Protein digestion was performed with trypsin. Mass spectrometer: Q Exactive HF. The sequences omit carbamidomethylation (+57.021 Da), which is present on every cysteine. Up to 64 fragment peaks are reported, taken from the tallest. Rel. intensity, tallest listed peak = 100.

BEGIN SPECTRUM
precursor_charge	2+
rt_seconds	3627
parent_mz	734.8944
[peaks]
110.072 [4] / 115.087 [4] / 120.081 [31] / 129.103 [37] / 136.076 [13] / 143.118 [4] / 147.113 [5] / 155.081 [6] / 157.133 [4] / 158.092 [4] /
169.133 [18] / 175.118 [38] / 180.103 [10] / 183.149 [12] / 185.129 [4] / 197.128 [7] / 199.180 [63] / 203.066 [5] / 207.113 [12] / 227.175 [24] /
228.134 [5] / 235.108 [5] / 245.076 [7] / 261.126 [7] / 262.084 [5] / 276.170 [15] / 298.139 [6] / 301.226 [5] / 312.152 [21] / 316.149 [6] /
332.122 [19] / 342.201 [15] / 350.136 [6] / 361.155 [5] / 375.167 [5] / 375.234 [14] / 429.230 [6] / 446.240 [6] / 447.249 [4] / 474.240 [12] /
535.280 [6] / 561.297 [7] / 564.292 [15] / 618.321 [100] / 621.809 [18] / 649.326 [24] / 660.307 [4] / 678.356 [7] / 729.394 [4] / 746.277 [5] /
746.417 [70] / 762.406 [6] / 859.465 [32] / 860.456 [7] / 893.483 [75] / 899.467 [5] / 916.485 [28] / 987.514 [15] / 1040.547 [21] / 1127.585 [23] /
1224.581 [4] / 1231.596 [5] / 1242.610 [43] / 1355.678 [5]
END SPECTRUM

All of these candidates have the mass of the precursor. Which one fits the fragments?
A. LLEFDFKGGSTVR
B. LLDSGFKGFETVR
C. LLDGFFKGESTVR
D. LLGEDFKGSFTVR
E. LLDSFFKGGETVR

LLDSFFKGGETVR, labeled E. The number of matched b and y ions is 10 for A, 12 for B, 10 for C, 9 for D and 17 for E.

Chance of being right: 99%
Ion assignments: y1 = 175.118, y3 = 375.234, y5 = 561.297, y6 = 618.321, y7 = 746.417, y8 = 893.483, y8++ = 447.249, y9 = 1040.547, y10 = 1127.585, y10++ = 564.292, y11 = 1242.610, y11++ = 621.809, y12 = 1355.678, y12++ = 678.356, b2 = 227.175, b3 = 342.201, b4 = 429.230, y1-NH3 = 158.092, y7-NH3 = 729.394, b8-NH3++ = 446.240, a2 = 199.180, int(DS) = 203.066, int(SF-CO) = 207.113, int(SF) = 235.108, int(FK) = 276.170, int(LDS-H2O) = 298.139, int(LDS) = 316.149, int(DSF-H2O) = 332.122, int(DSF) = 350.136, Imm-F = 120.081